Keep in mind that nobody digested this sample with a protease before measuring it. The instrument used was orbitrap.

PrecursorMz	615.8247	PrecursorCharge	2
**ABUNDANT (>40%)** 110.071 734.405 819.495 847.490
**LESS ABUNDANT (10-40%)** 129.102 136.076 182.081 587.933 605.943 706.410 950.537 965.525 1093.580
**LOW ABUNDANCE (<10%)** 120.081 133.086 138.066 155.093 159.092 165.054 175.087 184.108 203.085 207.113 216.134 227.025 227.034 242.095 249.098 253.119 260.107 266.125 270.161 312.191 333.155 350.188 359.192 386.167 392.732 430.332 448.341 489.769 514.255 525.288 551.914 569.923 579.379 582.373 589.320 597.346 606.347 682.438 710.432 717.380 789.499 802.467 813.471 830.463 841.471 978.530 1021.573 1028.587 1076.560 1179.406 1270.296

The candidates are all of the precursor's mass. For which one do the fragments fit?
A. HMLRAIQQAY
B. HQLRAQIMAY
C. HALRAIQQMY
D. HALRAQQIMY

Option B. Count the b and y ions that match: 6 for A, 11 for B, 3 for C and 3 for D.

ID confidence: confident, 99%
Ions assigned:
110.071	Imm-H
136.076	Imm-Y
182.081	y1
203.085	int(MA)
249.098	b2-NH3
253.119	y2
266.125	b2
359.192	b6-NH3++
489.769	b8++
525.288	b9++
589.320	b5-NH3
606.347	b5
706.410	a6
717.380	b6-NH3
734.405	b6
819.495	a7
830.463	b7-NH3
847.490	b7
950.537	a8
965.525	y8
978.530	b8
1076.560	y9-NH3
1093.580	y9